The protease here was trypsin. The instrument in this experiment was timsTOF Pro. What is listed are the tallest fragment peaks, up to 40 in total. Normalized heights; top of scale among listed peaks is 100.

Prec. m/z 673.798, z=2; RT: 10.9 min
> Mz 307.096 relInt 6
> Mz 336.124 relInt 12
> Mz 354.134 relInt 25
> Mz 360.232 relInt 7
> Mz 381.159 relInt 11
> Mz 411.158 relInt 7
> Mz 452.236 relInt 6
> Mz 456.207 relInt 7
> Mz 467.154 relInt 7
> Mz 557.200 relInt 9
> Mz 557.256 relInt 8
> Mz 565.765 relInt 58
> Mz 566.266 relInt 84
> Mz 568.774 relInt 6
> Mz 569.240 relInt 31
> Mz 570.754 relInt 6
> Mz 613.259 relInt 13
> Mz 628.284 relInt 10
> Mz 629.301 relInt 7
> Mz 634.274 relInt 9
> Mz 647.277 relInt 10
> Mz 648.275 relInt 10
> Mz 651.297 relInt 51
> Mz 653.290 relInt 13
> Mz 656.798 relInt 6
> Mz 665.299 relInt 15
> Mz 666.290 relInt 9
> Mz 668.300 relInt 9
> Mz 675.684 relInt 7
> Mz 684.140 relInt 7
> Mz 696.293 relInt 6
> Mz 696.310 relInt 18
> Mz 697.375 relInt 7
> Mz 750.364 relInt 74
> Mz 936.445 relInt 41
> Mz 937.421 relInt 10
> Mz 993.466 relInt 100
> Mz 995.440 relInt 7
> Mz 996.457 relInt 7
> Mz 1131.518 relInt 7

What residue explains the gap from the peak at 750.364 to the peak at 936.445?
Gap: 186.081 | Match: tryptophan (W) | Residue mass: 186.079

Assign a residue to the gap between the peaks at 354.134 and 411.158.
The spacing comes out at 57.024. That corresponds to glycine (G), residue mass 57.021.

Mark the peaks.
993.466 [y8], 750.364 [y6], 565.765 [y9^2+], 651.297 [y5], 936.445 [y7], 354.134 [b3], 696.310 [b6], 336.124 [b3-18], 634.274 [y5-17], 557.256 [y9-17^2+], 360.232 [y3], 411.158 [b4]

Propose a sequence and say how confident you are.
SEHGWVMC(cam)GKR (confidence 0.99)

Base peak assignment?
m/z 993.466 is labelled y8, which refers to the last 8 residues (GWVMCGKR), charge 1+.

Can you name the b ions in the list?
b3, b4 and b6.

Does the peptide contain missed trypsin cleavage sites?
1, namely after K10.

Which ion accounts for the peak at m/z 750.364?
m/z 750.364, ion y6, the last 6 residues (VMCGKR), charge 1+.